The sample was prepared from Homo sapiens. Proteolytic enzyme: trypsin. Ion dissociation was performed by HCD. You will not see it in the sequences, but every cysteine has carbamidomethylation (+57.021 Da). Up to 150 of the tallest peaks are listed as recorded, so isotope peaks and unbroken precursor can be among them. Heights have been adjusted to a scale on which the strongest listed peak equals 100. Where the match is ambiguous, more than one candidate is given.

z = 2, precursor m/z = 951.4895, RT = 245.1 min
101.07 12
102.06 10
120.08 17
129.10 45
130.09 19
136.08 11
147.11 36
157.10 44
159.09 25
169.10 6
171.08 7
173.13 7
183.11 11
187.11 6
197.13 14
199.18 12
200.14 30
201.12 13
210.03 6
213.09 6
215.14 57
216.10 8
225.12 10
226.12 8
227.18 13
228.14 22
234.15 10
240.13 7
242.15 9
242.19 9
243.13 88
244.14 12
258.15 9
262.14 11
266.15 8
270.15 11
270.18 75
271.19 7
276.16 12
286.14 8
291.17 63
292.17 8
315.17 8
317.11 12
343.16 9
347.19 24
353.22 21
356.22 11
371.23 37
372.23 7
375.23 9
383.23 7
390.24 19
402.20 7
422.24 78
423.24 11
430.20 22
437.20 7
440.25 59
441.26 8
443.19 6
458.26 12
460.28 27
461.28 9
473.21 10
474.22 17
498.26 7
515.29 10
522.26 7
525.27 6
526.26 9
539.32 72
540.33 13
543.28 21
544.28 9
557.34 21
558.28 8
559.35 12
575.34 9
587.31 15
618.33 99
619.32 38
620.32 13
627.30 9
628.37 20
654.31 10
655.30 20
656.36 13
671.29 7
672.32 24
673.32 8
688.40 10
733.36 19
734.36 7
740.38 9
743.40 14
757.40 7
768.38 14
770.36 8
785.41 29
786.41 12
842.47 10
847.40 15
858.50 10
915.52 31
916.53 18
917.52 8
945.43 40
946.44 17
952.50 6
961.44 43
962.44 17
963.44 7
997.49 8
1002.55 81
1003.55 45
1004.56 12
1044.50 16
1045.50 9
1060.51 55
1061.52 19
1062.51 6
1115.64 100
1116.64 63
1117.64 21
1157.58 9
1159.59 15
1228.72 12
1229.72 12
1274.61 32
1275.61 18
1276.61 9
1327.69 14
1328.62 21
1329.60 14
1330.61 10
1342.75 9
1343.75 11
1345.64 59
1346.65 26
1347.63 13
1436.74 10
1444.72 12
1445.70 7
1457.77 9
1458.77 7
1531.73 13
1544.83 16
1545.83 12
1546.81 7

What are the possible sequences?
(+43.01)-LITSVADVVNNDPMVGSK, probability 99%

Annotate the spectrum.
- 129.10: a1
- 130.09: y1-NH3
- 147.11: y1
- 157.10: b1
- 169.10: int. SV-H2O
- 187.11: int. SV
- 197.13: int. IT-H2O
- 213.09: int. DP
- 215.14: int. IT
- 234.15: y2
- 240.13: int. SVA-H2O
- 242.19: a2
- 258.15: int. SVA
- 270.18: b2
- 271.19: b2 iso1
- 286.14: int. VAD
- 291.17: y3
- 292.17: y3 iso1
- 353.22: b3-H2O
- 371.23: b3
- 372.23: b3 iso1
- 390.24: y4
- 440.25: b4-H2O
- 441.26: b4-H2O iso1
- 443.19: int. VNND
- 458.26: b4
- 539.32: b5-H2O
- 540.33: b5-H2O iso1
- 557.34: b5
- 618.33: y6
- 628.37: b6
- 733.36: y7
- 734.36: y7 iso1
- 743.40: b7
- 842.47: b8
- 847.40: y8
- 961.44: y9
- 962.44: y9 iso1
- 963.44: y9 iso2
- 1060.51: y10
- 1061.52: y10 iso1
- 1159.59: y11
- 1274.61: y12
- 1275.61: y12 iso1
- 1276.61: y12 iso2
- 1328.62: y13-NH3
- 1345.64: y13
- 1346.65: y13 iso1
- 1444.72: y14
- 1531.73: y15

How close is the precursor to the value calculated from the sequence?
+4.2 ppm, based on a calculated m/z of 951.4855.

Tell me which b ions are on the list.
b1, b2, b3, b4, b5, b6, b7 and b8.

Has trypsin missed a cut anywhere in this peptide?
There are none.

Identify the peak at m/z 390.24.
m/z 390.24 is due to y4, that is, the last 4 residues (VGSK), charge 1+.